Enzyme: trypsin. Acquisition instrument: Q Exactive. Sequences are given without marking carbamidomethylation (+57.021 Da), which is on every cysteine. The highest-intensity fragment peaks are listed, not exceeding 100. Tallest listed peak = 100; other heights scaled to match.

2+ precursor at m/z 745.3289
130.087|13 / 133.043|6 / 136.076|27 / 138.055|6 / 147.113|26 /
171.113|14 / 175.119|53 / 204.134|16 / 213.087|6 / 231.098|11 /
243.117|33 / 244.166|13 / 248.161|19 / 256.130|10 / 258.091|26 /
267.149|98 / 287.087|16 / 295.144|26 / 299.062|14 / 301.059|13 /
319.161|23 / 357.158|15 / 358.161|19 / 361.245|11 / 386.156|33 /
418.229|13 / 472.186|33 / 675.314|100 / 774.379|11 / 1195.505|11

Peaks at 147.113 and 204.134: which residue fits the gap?
The peaks are 57.021 apart, matching glycine (G) with residue mass 57.021.

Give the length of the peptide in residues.
13 amino acid residues.

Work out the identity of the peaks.
- 130.087: y1-NH3+
- 133.043: imm(C(cam))
- 147.113: y1+
- 204.134: y2+
- 258.091: internal PC
- 267.149: a2+
- 295.144: b2+
- 319.161: y3+
- 357.158: internal CVP
- 418.229: y4+
- 472.186: internal PCVD
- 675.314: y6+
- 774.379: y7+
- 1195.505: y11+

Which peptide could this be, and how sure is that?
{"FFSSSCVPCVDGK": "99%"}

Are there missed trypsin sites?
Missed sites: 0.

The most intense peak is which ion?
Peak at m/z 675.314, assigned y6+: the last 6 residues (PCVDGK), charge 1+.

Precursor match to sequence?
Computed m/z 745.3261, giving +3.7 ppm error.